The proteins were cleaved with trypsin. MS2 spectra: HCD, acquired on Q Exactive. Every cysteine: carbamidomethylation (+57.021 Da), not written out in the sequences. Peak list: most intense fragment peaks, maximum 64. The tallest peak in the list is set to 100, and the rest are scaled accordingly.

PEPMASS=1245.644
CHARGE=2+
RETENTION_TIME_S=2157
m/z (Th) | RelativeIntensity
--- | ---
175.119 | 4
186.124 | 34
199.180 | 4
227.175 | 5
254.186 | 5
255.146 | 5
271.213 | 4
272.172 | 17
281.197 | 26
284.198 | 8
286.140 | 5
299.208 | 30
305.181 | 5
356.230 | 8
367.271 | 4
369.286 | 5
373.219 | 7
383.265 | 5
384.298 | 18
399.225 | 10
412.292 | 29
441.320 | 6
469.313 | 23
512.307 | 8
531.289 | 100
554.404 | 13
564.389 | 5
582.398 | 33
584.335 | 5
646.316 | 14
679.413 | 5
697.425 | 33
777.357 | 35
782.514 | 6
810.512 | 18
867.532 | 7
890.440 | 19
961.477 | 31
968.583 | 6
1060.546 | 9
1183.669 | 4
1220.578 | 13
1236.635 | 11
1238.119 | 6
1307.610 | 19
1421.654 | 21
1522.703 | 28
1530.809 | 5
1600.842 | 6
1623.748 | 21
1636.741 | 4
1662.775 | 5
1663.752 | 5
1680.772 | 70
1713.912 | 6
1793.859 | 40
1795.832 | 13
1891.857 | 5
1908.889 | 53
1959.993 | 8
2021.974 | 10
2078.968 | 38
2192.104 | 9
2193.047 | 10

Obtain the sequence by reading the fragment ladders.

Precursor m/z 1245.644, charge 2+, neutral mass 2489.273 Da.

Take water plus a proton (19.018) as the start and read the y series from the C-terminus:
y1 175.119: +156.101 = R
y2 272.172: +97.053 = P
y3 373.219: +101.047 = T
y5 531.289: +158.070 = a gap (could be A + S, or G + T, in either order)
y6 646.316: +115.027 = D
y7 777.357: +131.041 = M
y8 890.440: +113.083 = L/I
y9 961.477: +71.037 = A
y10 1060.546: +99.069 = V
y11 1220.578: +160.032 = C(+57.02)
y12 1307.610: +87.032 = S
y13 1421.654: +114.044 = N
y14 1522.703: +101.049 = T
y15 1623.748: +101.045 = T
y16 1680.772: +57.024 = G
y17 1793.859: +113.087 = L/I
y18 1908.889: +115.030 = D
y19 2021.974: +113.085 = L/I
Intact peptide (MH+) less the final y ion: 468.31 = residues not identified by this step

b series, N-terminal end first, starting from the mass of a proton (1.007):
b2 186.124: +185.117 = a gap (could be G + K, in either order)
b3 299.208: +113.084 = L/I
b4 412.292: +113.084 = L/I
b5 469.313: +57.021 = G
b6 582.398: +113.085 = L/I
b7 697.425: +115.027 = D
b8 810.512: +113.087 = L/I
b9 867.532: +57.020 = G
b10 968.583: +101.051 = T
b12 1183.669: +215.086 = a gap (could be N + T, or Q + S, in either order)
b 1600.842: +417.173 = residues not identified by this step
b 1713.912: +113.070 = L/I
b 1959.993: +246.081 = a gap (could be D + M, in either order)

Together the steps give (185.117 Da)LLGLDLGTTNSCVALMD(158.070 Da)TPR, with each open stretch written as its mass. I and L are not distinguished.

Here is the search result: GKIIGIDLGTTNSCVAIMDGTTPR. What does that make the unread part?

185.117: GK, 185.116 by calculation
158.070: GT, 158.069 by calculation
The whole peptide comes to 2489.262 Da, against 2489.273 measured.

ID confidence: secure
Ions assigned: {"175.119": "y1", "272.172": "y2", "373.219": "y3", "531.289": "y5", "646.316": "y6", "777.357": "y7", "890.440": "y8", "961.477": "y9", "1060.546": "y10", "1220.578": "y11", "1307.610": "y12", "1421.654": "y13", "1522.703": "y14", "1623.748": "y15", "1680.772": "y16", "1793.859": "y17", "1908.889": "y18", "2021.974": "y19", "186.124": "b2", "299.208": "b3", "412.292": "b4", "469.313": "b5", "582.398": "b6", "697.425": "b7", "810.512": "b8", "867.532": "b9", "968.583": "b10", "1183.669": "b12", "1600.842": "b16", "1713.912": "b17", "1959.993": "b19", "255.146": "y2-17", "1663.752": "y16-17", "1891.857": "y18-17", "281.197": "b3-18", "564.389": "b6-18", "679.413": "b7-18", "271.213": "a3", "384.298": "a4", "441.320": "a5", "554.404": "a6", "782.514": "a8", "1236.635": "prec-18^2+", "199.180": "int. II-28", "227.175": "int. II", "284.198": "int. IIG", "286.140": "int. GID", "399.225": "int. IGID"}